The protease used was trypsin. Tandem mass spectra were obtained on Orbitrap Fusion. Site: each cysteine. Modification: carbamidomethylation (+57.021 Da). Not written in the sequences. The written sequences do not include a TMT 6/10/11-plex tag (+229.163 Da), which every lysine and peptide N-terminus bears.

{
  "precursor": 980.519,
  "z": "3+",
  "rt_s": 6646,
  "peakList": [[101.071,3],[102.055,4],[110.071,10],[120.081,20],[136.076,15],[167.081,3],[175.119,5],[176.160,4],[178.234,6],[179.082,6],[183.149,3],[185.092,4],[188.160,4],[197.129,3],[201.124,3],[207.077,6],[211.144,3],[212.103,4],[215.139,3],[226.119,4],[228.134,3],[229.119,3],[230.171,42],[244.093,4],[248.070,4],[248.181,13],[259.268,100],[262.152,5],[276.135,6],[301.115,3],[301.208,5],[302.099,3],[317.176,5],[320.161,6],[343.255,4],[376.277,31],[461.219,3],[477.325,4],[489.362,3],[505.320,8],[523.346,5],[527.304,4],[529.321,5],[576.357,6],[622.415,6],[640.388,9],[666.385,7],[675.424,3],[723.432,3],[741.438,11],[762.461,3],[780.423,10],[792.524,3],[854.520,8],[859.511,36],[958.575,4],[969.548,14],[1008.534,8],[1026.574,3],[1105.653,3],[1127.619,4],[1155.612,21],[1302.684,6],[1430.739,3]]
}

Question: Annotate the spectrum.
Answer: {"376.277": "y1 +K", "505.320": "y2 +E", "576.357": "y3 +A", "675.424": "y4 +V", "762.461": "y5 +S", "859.511": "y6 +P", "958.575": "y7 +V", "1105.653": "y8 +F", "301.208": "b1 +A", "527.304": "b3 +PE", "640.388": "b4 +L", "741.438": "b5 +T", "854.520": "b6 +L", "969.548": "b7 +D", "1026.574": "b8 +G", "1155.612": "b9 +E", "1302.684": "b10 +F", "1430.739": "b11 +Q", "723.432": "b5-H2O", "1127.619": "a9", "302.099": "internal DGE", "101.071": "imm Q", "102.055": "imm E", "120.081": "imm F", "230.171": "intact tag"}

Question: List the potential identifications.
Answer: APELTLDGEFQFDAAFVPSVAEK
Certainty: confident, 99%
Close rivals: none close

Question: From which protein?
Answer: Phosphate acetyltransferase (pta, P39646), residues 228 to 250.

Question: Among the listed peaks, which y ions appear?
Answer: y1, y2, y3, y4, y5, y6, y7 and y8.

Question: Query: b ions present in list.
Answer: b1, b3, b4, b5, b6, b7, b8, b9, b10 and b11.